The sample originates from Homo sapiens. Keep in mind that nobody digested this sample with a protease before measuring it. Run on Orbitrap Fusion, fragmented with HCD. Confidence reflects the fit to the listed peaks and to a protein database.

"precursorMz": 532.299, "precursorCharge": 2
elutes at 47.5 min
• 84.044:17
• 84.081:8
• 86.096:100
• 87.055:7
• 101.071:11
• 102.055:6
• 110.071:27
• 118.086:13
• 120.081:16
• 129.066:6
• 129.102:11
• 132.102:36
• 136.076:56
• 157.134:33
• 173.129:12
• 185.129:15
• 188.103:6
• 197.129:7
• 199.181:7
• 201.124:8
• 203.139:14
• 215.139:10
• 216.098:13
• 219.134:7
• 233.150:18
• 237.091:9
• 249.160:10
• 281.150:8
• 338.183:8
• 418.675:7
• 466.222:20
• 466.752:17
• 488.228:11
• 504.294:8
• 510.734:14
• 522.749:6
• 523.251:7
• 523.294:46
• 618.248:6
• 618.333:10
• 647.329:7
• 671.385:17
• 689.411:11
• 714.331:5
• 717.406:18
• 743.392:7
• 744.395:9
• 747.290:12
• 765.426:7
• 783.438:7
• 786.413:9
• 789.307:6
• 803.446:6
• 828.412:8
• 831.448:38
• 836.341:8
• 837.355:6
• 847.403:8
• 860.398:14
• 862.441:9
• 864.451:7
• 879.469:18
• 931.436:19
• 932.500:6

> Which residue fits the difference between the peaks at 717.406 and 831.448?
The residue matching the gap of 114.042 is asparagine (N), residue mass 114.043.

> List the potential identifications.
ALYRNVNTL (prob. 0.99)

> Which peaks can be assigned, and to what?
86.10: immonium L/I
87.06: immonium N
132.10: y1
136.08: immonium Y
157.13: a2
185.13: b2
188.10: NT-CO internal
215.14: y2-H2O
216.10: NT internal
233.15: y2
466.75: b8++
504.29: b4
523.29: precursor-H2O++
618.33: b5
689.41: a6
717.41: b6
831.45: b7
862.44: y7-NH3
879.47: y7
932.50: b8